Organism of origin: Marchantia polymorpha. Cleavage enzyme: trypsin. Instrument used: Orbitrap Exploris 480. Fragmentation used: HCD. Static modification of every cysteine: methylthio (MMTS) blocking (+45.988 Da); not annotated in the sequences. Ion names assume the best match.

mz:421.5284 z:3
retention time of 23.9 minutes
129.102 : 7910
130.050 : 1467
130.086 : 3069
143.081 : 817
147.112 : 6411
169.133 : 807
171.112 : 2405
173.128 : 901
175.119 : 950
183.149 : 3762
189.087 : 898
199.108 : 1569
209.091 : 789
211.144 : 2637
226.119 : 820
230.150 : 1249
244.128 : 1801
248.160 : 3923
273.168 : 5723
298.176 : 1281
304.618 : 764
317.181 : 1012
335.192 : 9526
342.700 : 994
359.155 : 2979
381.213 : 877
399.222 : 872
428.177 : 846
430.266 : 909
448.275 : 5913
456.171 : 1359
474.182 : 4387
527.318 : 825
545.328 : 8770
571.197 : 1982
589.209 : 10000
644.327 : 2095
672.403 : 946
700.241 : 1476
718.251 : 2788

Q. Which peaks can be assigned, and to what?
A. 589.209 is b5+; 335.192 is y3+; 545.328 is y5+; 129.102 is y1-H2O+; 147.112 is y1+; 448.275 is y4+; 273.168 is y5++; 474.182 is b4+; 248.160 is y2+; 183.149 is internal PL-CO; 130.086 is y1-NH3+; 359.155 is b3+; 718.251 is b6+; 211.144 is internal PL; 571.197 is b5-H2O+; 244.128 is b2+; 700.241 is b6-H2O+; 456.171 is b4-H2O+; 298.176 is internal PLS; 230.150 is y2-H2O+; 317.181 is y3-H2O+; 430.266 is y4-H2O+; 189.087 is internal ST; 399.222 is internal PLST; 527.318 is y5-H2O+; 226.119 is b2-H2O+

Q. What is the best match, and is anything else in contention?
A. KDDDDEPLSTK
Certainty: near certain, 99%

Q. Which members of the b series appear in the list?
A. b2, b3, b4, b5 and b6.

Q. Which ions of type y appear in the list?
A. y1, y2, y3, y4 and y5.

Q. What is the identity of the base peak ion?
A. That peak, m/z 589.209, is b5+: the first 5 residues (KDDDD), charge 1+.

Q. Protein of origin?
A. Tudor domain-containing protein (Mp_3g13850, A0AAF6B0I8), residues 1885 to 1895.